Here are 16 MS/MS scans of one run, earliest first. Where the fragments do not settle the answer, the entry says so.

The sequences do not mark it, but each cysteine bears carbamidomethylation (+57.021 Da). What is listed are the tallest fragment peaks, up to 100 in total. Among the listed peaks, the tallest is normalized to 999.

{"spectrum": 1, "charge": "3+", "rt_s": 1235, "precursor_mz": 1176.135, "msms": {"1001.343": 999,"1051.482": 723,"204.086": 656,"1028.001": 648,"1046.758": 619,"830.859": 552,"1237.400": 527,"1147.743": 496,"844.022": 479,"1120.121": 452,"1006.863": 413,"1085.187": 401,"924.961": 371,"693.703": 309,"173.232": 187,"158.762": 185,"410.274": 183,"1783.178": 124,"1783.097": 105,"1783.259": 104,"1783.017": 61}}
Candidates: not identified

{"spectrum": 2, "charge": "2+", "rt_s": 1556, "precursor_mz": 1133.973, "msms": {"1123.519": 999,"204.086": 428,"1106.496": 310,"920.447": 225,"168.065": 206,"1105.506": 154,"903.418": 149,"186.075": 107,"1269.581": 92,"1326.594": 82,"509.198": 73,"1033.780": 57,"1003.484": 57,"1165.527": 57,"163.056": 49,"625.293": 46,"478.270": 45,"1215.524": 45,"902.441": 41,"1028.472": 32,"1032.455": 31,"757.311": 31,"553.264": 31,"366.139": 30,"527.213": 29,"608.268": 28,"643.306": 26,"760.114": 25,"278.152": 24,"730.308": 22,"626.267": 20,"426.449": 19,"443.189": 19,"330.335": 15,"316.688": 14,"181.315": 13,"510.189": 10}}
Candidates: no peptide assigned

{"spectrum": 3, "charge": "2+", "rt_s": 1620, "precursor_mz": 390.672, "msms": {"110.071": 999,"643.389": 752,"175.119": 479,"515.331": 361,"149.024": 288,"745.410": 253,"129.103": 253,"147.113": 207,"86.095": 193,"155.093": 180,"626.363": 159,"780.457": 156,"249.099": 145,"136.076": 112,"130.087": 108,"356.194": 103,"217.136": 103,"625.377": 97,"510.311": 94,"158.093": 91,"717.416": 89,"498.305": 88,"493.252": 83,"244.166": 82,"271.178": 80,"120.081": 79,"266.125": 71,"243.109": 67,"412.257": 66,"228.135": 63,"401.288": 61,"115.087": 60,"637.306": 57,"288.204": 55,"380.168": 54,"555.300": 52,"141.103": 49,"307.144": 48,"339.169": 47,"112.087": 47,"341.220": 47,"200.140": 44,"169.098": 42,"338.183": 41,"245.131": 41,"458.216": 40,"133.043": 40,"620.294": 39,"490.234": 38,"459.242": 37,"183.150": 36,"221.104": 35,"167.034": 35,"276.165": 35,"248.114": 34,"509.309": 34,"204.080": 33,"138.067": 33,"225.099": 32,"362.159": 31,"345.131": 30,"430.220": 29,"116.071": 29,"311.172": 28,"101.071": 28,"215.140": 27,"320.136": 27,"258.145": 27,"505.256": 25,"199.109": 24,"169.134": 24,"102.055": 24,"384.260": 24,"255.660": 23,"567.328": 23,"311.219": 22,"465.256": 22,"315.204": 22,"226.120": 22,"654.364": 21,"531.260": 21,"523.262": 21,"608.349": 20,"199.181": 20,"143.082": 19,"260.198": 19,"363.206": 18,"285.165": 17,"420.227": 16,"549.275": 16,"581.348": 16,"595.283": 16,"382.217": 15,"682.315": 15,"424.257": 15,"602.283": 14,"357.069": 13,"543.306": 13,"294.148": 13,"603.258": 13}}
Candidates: unassigned

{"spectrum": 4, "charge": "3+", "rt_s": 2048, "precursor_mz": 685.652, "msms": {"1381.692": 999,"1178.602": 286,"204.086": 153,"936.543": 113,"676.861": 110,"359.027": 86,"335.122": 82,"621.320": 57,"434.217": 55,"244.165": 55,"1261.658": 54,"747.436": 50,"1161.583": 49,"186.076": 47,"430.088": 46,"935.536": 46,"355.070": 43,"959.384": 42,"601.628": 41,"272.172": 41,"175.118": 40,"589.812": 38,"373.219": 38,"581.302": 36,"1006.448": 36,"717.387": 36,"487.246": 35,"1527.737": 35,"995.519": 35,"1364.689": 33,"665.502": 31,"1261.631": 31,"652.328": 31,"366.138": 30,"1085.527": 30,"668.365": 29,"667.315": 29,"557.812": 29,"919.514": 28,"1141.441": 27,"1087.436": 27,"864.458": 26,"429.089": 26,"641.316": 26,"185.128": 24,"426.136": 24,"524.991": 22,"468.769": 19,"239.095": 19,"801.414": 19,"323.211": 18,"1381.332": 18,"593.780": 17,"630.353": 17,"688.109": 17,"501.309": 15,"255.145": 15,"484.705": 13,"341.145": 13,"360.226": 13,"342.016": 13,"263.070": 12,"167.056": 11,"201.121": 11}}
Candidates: unassigned

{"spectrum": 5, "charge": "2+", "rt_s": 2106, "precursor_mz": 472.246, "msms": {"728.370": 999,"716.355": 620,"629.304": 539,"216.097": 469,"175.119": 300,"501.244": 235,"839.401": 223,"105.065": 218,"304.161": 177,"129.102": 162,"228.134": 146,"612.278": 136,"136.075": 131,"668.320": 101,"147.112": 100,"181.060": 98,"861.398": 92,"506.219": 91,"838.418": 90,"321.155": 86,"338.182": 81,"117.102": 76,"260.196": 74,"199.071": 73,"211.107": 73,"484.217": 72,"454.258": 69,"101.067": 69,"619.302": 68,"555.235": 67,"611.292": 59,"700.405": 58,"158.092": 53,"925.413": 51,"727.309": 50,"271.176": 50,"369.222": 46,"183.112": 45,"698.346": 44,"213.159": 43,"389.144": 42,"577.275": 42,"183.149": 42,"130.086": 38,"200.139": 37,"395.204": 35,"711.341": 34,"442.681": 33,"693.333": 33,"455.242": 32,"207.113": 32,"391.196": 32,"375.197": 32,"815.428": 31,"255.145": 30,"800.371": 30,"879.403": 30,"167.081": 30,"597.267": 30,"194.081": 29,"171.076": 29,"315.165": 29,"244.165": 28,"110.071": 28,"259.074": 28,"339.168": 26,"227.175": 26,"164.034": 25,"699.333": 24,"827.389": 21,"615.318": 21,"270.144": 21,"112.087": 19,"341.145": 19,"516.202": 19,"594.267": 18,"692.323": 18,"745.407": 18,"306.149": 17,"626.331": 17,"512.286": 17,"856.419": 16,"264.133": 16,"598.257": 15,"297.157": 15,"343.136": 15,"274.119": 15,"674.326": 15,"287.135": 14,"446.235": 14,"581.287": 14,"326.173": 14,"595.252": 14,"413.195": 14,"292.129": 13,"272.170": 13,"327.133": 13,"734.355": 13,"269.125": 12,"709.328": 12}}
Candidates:
1. VQPLSDER | favoured, 80%
2. something else | outside chance, 20%
Annotation:
112.087 imm(R-NH3)
158.092 y_1-NH3+
175.119 y_1+
200.139 a_2+
211.107 b_2-NH3+
228.134 b_2+
287.135 y_2-NH3+
304.161 y_2+
506.219 y_4+
619.302 y_5+
698.346 y_6-H2O+
699.333 y_6-NH3+
716.355 y_6+
827.389 y_7-NH3+
Probable co-eluting peptide: SQVQYYR, charge 2, m/z 472.24; its peaks: b_2+ 216.097, b_3+ 315.165, y_2+ 338.182, y_3+ 501.244, y_4+ 629.304, y_5+ 728.370

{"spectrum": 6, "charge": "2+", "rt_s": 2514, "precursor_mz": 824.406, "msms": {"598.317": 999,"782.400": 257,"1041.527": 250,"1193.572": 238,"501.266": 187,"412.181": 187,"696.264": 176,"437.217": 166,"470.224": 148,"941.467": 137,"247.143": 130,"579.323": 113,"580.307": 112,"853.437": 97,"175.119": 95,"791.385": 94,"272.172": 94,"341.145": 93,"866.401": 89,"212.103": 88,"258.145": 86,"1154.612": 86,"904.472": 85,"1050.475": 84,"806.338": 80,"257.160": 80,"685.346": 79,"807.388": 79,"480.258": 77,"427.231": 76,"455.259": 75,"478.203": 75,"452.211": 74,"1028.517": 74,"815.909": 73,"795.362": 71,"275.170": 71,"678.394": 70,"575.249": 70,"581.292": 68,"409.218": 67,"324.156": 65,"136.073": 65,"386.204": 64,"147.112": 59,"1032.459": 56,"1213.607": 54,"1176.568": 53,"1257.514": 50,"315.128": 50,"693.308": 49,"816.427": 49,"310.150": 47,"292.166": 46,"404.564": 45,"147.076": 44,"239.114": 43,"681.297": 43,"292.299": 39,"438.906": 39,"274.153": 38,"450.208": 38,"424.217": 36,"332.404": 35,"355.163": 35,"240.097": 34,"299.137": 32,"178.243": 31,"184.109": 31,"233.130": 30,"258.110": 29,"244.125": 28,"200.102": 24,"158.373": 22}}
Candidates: not identified

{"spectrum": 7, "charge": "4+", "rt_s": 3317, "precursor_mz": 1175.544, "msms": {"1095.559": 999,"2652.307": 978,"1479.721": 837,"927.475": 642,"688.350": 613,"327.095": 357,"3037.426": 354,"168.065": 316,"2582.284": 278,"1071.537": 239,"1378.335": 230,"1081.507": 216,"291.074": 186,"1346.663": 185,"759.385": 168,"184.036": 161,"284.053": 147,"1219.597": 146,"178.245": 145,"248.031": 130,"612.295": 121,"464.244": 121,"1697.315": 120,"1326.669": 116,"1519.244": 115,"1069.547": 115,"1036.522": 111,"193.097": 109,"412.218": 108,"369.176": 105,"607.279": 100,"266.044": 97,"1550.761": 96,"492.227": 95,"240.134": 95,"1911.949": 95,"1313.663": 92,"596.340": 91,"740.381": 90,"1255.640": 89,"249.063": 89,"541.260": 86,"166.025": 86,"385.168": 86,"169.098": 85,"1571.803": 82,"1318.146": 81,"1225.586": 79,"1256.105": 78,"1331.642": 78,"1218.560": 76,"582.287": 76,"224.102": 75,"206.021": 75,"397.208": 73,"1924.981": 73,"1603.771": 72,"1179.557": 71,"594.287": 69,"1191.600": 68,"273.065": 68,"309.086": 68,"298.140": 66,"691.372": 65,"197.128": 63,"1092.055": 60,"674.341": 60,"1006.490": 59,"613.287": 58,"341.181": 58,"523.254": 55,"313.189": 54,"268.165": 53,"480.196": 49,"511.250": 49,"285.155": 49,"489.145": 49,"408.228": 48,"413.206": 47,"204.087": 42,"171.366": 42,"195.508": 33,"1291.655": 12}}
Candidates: no peptide assigned

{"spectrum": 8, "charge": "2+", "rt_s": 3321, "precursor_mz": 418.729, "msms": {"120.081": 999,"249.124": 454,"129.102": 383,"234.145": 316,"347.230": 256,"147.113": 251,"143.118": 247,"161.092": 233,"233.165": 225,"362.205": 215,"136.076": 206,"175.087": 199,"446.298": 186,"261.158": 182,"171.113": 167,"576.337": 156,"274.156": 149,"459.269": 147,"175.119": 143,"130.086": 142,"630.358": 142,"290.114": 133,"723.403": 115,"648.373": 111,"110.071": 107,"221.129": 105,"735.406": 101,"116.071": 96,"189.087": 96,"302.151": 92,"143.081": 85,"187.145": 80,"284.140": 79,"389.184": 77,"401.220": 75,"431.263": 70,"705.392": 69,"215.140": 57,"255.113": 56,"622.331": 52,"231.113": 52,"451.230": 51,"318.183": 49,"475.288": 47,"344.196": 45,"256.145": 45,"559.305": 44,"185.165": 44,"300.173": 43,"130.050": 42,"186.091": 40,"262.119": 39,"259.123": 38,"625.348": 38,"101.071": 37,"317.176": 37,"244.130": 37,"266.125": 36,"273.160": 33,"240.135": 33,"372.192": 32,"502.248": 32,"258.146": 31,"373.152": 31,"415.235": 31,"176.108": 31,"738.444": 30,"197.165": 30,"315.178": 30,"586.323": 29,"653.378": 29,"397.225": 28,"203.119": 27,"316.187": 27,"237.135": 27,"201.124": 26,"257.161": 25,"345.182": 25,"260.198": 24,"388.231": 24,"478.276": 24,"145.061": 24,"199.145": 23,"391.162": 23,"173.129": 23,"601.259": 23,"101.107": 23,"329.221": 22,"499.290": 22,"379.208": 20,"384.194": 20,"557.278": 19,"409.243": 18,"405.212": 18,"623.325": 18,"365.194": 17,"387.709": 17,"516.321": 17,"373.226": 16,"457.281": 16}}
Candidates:
1. (ac)-AFQTLSK | favoured, 80%
2. YPTQLSK | outside chance, 5%
3. something else | outside chance, 15%
More than one peptide fits the precursor and some of the fragments.
Annotation (best match):
101.071 imm(Q)
101.107 imm(K)
120.081 imm(F)
129.102 y_1-H2O+
130.086 y_1-NH3+
147.113 y_1+
234.145 y_2+
329.221 y_3-H2O+
347.230 y_3+
362.205 y_6++
389.184 b_3+
559.305 y_5-NH3+
576.337 y_5+
705.392 y_6-H2O+
723.403 y_6+

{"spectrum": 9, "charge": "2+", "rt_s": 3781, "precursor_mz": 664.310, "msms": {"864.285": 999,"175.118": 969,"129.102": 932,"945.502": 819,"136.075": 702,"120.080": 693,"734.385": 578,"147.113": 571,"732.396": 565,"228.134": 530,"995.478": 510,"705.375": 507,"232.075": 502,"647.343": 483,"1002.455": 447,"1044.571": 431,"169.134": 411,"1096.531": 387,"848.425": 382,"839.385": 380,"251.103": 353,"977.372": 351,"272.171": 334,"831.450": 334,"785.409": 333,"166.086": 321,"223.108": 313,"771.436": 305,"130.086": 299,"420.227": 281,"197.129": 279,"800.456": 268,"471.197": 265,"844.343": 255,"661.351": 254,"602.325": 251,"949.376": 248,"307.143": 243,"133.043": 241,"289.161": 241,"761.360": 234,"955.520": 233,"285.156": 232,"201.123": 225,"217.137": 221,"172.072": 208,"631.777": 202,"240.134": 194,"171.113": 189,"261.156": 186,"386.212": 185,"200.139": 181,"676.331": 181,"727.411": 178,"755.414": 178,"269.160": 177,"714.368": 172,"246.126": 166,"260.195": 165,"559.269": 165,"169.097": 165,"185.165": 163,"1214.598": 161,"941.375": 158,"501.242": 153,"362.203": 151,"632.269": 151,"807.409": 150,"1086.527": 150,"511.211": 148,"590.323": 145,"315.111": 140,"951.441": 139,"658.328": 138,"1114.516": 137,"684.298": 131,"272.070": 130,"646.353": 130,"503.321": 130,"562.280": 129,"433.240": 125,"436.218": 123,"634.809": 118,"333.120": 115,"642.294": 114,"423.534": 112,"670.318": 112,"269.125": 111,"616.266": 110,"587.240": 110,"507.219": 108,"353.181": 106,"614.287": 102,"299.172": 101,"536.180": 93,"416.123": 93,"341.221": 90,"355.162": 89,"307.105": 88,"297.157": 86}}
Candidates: no peptide assigned

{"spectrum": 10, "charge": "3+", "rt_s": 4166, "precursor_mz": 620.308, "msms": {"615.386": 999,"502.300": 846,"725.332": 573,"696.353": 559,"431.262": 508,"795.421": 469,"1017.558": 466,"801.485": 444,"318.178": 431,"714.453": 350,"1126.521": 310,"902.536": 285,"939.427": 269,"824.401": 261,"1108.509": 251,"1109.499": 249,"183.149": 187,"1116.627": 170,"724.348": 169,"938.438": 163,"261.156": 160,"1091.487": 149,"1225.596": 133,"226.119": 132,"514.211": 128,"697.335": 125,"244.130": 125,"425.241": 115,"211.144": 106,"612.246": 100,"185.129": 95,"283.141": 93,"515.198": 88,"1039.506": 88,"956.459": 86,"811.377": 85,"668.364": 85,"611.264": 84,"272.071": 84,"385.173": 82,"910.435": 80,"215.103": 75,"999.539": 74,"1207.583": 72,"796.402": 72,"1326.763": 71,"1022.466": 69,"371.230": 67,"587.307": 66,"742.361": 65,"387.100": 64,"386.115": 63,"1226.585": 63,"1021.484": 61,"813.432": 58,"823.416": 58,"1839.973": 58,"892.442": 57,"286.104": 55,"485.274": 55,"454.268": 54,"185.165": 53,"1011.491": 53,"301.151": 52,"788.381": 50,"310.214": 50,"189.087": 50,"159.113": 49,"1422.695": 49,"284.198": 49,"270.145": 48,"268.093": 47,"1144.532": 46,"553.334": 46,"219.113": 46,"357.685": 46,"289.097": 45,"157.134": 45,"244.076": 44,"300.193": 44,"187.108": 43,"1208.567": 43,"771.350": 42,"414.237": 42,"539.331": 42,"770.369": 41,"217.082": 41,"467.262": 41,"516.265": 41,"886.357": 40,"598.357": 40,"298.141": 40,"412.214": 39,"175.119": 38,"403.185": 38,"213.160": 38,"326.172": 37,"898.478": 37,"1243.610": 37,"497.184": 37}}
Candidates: unknown
Part of the spectrum fits: QCDKPIVDTSVIALGNK, charge 3, m/z 620.00; its peaks: y_2+ 261.156, b_2+ 289.097, y_3+ 318.178, y_4+ 431.262, y_5+ 502.300, y_6+ 615.386, y_7+ 714.453, y_8+ 801.485, y_9+ 902.536, y_10+ 1017.558, y_11+ 1116.627, b_10+ 1144.532, y_13+ 1326.763

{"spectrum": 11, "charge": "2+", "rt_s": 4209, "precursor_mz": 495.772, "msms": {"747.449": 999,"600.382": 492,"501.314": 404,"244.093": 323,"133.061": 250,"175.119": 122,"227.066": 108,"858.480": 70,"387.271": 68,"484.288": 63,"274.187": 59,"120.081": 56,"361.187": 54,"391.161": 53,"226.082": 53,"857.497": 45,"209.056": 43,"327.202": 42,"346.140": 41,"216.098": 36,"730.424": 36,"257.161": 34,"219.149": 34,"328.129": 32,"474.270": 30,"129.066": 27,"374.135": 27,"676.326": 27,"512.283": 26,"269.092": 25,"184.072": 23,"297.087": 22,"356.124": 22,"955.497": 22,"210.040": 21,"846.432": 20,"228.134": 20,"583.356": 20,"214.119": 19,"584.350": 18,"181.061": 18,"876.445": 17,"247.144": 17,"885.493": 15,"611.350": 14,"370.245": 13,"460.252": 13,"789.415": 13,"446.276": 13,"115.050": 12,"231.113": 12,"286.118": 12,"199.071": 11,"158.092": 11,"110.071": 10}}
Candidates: not identified

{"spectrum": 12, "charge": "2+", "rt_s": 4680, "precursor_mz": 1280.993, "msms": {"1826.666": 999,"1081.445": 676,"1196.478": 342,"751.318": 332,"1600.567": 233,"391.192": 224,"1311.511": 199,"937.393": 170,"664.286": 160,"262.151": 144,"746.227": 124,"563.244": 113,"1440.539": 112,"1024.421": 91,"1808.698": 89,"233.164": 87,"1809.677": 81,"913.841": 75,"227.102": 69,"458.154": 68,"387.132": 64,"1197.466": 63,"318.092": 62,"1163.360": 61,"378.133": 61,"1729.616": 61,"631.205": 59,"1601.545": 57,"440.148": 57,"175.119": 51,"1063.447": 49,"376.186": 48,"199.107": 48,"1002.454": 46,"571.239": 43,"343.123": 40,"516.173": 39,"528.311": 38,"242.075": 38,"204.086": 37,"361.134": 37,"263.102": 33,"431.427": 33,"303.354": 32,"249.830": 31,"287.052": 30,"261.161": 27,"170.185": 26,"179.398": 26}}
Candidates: none found

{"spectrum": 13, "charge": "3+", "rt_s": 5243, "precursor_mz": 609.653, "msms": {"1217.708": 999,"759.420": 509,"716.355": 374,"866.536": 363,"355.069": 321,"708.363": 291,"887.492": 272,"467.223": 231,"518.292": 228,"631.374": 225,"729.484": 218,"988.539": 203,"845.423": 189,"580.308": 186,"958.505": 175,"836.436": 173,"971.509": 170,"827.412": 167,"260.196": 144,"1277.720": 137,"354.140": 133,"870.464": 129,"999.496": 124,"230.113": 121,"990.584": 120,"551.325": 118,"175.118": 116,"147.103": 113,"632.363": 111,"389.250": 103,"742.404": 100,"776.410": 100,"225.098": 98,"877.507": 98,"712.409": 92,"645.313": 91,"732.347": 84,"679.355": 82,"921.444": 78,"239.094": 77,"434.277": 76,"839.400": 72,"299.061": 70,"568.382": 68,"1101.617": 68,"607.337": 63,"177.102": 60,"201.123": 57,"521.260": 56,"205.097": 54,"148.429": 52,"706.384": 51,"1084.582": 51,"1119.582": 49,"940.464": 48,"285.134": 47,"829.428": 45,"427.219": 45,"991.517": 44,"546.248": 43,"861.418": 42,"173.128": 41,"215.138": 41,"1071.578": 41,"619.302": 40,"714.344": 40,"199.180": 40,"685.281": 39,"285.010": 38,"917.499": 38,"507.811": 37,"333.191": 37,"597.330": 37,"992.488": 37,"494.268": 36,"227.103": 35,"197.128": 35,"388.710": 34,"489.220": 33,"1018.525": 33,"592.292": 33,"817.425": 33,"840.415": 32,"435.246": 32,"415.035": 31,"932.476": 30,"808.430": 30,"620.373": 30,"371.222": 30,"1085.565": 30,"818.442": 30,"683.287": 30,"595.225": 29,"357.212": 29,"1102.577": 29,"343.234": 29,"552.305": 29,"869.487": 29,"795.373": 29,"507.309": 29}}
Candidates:
1. SHELLQMTQQLETLR | secure, 99%
Annotation:
175.118 y_1+
225.098 b_2+
354.140 b_3+
389.250 y_3+
435.246 y_7-H2O++
467.223 b_4+
518.292 y_4+
580.308 b_5+
631.374 y_5+
708.363 b_6+
742.404 y_6-NH3+
839.400 b_7+
869.487 y_7-H2O+
870.464 y_14++
887.492 y_7+
971.509 y_8-NH3+
988.539 y_8+
1119.582 y_9+
Probable co-eluting peptide: GFFHGVSLILK, charge 2, m/z 609.35; its peaks: b_2+ 205.097, y_2+ 260.196, b_4+ 489.220, b_5+ 546.248, b_6+ 645.313, y_7+ 729.484, b_7+ 732.347, b_8+ 845.423

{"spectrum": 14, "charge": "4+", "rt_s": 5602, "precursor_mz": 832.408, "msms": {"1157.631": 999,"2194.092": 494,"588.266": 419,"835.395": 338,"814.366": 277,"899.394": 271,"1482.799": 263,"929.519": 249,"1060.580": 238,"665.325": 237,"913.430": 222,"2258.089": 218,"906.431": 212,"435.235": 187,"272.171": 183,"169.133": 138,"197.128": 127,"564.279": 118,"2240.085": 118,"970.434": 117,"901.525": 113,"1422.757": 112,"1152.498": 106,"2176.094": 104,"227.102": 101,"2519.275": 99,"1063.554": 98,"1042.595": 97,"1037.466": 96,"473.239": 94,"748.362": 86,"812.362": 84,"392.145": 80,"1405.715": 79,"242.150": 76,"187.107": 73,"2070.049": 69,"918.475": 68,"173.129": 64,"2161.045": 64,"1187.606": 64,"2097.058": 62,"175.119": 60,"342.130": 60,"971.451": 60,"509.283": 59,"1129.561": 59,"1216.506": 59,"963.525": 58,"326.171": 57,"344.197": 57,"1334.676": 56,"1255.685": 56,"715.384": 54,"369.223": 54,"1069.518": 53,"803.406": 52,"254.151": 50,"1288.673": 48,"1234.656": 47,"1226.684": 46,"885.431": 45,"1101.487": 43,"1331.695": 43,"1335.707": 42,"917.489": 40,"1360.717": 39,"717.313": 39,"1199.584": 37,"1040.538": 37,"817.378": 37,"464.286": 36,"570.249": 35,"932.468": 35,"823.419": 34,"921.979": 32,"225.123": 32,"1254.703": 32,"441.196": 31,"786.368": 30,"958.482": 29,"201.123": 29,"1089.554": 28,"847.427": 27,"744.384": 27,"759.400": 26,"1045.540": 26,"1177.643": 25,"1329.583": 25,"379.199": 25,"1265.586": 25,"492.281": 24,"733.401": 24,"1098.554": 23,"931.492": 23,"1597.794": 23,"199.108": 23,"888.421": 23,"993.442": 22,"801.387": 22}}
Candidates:
1. GVPVFEDPEVPPPRPTSPVLDMASM(ox)TEYPR | probable, 90%
Annotation:
175.119 y_1+
254.151 b_3+
272.171 y_2+
326.171 int(PEV)
342.130 int(EDP)
344.197 int(PVF)
392.145 int(FED)
435.235 y_3+
441.196 y_7-H2O++
473.239 int(PVFE)
564.279 y_4+
588.266 int(PVFED)
665.325 y_5+
748.362 y_6-CH4SO+
812.362 y_6+
835.395 y_7-CH4SO+
899.394 y_7+
906.431 y_8-CH4SO+
1069.518 b_10+
1129.561 y_20++
1152.498 y_10-CH4SO+
1216.506 y_10+
1265.586 y_11-CH4SO+
1329.583 y_11+
2097.058 y_19-CH4SO+
2161.045 y_19+
2194.092 y_20-CH4SO+
2240.085 y_20-H2O+
2258.089 y_20+
2519.275 y_23-CH4SO+

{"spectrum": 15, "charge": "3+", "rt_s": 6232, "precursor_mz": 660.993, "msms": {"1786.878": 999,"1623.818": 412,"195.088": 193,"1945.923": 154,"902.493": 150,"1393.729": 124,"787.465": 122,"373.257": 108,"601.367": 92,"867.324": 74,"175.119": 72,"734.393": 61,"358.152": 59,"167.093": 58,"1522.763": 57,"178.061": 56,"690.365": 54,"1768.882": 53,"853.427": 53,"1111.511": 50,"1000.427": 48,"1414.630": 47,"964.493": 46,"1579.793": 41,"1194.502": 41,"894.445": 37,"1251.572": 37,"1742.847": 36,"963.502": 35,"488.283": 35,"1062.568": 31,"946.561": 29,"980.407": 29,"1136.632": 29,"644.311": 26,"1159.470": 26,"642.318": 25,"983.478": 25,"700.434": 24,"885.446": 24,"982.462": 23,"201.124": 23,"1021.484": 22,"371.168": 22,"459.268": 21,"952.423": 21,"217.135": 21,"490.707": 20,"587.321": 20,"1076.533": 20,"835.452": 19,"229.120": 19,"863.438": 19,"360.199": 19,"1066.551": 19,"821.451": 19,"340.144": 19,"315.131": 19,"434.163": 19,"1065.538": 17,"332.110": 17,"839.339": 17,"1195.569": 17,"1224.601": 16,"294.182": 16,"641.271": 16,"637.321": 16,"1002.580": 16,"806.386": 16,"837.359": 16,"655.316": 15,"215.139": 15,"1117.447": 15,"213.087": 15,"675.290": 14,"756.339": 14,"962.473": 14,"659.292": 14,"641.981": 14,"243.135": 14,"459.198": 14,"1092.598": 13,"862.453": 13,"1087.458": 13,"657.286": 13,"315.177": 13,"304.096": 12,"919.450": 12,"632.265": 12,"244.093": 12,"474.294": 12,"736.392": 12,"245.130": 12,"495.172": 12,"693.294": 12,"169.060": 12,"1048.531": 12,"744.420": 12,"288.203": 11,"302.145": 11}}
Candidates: no peptide assigned
Part of the spectrum fits: ANEINDVIEEYSEDIVK, charge 3, m/z 660.65; its peaks: b_3+ 315.131, y_4+ 474.294, b_6+ 657.286, y_6+ 690.365, y_7+ 853.427, y_9+ 1111.511, y_10+ 1224.601

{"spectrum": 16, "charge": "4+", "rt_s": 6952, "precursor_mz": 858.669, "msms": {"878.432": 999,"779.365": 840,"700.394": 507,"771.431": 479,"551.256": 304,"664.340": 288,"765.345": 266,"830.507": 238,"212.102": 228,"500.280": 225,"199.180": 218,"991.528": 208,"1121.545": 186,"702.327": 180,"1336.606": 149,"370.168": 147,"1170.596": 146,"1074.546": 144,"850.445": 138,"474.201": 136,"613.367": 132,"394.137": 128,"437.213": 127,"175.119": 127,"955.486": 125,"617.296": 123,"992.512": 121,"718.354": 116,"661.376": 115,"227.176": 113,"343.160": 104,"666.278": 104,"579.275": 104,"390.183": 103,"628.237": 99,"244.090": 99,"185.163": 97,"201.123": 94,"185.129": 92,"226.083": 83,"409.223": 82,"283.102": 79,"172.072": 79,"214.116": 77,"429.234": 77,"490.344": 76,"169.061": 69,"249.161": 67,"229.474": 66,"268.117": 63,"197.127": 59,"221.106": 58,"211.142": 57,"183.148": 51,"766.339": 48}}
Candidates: unassigned

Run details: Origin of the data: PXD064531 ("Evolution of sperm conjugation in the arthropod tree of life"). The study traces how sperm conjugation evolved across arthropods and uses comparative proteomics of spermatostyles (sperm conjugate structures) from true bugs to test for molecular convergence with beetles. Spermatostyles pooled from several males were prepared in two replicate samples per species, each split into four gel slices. Experimental condition: organism: Cuerna striata; material: spermatostyles (pooled from several males); extract: SDS-PAGE gel slice, in-gel tryptic digest; fraction: gel slice 2. The proteins underwent trypsin digestion. Run on Orbitrap Fusion Lumos.